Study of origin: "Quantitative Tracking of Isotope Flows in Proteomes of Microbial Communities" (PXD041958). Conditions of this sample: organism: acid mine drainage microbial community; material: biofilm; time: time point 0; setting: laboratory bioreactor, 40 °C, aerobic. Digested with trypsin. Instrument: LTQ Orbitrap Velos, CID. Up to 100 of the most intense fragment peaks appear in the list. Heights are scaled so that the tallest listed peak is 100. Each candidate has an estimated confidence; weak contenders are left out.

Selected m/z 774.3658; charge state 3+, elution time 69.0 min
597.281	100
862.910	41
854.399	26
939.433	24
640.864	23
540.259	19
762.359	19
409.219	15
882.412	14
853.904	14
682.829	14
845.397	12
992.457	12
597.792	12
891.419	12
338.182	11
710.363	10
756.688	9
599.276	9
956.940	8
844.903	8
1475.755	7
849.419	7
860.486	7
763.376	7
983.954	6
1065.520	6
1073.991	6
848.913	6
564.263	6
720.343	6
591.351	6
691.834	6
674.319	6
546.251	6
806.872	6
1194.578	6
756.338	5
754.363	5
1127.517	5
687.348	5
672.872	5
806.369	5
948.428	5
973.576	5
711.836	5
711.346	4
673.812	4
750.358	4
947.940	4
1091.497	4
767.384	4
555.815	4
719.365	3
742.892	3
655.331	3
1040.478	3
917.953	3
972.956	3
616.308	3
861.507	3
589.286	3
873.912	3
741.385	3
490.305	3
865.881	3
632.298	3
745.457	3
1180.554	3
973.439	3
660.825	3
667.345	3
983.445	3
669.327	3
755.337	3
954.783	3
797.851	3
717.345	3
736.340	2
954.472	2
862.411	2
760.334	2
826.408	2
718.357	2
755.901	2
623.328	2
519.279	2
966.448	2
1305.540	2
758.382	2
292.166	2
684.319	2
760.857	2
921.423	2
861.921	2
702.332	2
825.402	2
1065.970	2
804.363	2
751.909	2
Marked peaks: y5 at 597.281 | b16^2 at 862.910 | b16-NH3^2 at 854.399 | y9 at 939.433 | y4 at 540.259 | y3 at 409.219 | y8 at 882.412 | b16-H2O^2 at 853.904 | b12-H2O^2 at 682.829 | b19^2 at 992.457 | b10^2 at 597.792 | b17^2 at 891.419 | y2 at 338.182 | y6 at 710.363 | b18^2 at 956.940 | b19-NH3^2 at 983.954 | b20^2 at 1073.991 | y11^2 at 564.263 | b13^2 at 720.343 | b5 at 591.351 | b12^2 at 691.834 | b15^2 isotope at 806.872 | b10 at 1194.578 | y14-H2O^2 at 756.338 | y11 at 1127.517 | b15^2 at 806.369 | b18-NH3^2 at 948.428 | b13-NH3^2 at 711.836 | y7-NH3 at 750.358 | b18-H2O^2 at 947.940 | y7 at 767.384 | y10 at 1040.478 | b4 at 490.305 | y16^2 at 865.881 | b11-H2O^2 at 632.298 | b19-H2O^2 at 983.445 | b15-NH3^2 at 797.851 | int. YK at 292.166 | y9-H2O at 921.423
Sequences that fit: {"VYKVTSNSWESTGDGIGMAYR": "99%"}
Mods: none
Monoisotopic mass: 2320.0794 Da
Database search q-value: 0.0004
Neutral mass: 2320.076 Da
Order taken from the database: V1-V4, S6-E10